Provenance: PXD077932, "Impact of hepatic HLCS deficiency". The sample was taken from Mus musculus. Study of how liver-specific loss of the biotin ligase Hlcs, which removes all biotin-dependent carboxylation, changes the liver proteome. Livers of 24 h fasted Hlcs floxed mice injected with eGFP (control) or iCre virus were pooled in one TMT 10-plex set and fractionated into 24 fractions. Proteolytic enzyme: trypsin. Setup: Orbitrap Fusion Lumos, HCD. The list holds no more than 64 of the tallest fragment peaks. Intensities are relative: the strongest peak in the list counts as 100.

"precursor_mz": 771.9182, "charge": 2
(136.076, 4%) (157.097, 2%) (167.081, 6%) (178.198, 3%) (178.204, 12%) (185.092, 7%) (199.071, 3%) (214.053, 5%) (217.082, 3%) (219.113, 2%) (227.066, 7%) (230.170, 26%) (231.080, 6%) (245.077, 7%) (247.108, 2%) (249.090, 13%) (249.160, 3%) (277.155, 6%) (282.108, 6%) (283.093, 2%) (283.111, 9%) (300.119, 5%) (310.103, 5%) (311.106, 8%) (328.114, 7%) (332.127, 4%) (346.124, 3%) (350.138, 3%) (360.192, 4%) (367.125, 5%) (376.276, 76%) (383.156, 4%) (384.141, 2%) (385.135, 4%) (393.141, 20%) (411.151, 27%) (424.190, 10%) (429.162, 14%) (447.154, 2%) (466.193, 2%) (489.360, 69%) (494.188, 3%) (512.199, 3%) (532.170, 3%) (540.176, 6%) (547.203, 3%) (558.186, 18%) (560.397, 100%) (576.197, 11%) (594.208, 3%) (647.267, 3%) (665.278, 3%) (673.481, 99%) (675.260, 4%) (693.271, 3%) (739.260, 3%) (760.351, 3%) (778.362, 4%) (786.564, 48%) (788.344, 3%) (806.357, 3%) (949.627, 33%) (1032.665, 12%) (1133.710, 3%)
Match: EDTTM[Oxidation]YLLALK[TMT6plex], very strong, 99%
Mods: oxidation on M5 and a TMT 6/10/11-plex tag on K11
Formula: C66[13C]4H116N13[15N]O22S
Monoisotopic mass: 1541.8214 Da
Mass error: +0.3 ppm
Cleavages seen: 8 of 10
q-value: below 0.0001
Taxon: Mus musculus
Measured neutral mass: 1541.822 Da
Residues whose order the peaks leave open: E1-D2, T4-M5
Fragment annotation: 136.076: imm. Y; 217.082: a2+; 227.066: b2-H2O+; 230.170: whole tag; 231.080: internal-TM[Oxidation]-H2O; 245.077: b2+; 249.090: internal-TM[Oxidation]; 249.160: internal-YL-CO; 277.155: internal-YL; 283.111: internal-M[Oxidation]Y-CO; 311.106: internal-M[Oxidation]Y; 328.114: b3-H2O+; 332.127: internal-TTM[Oxidation]-H2O; 346.124: b3+; 350.138: internal-TTM[Oxidation]; 376.276: y1+; 424.190: internal-M[Oxidation]YL; 429.162: b4-H2O+; 489.360: y2+; 560.397: y3+; 576.197: b5-H2O+; 594.208: b5+; 673.481: y4+; 693.271: b6-CH4SO+; 739.260: b6-H2O+; 786.564: y5+; 806.357: b7-CH4SO+; 949.627: y6+; 1032.665: y7-CH4SO+; 1133.710: y8-CH4SO+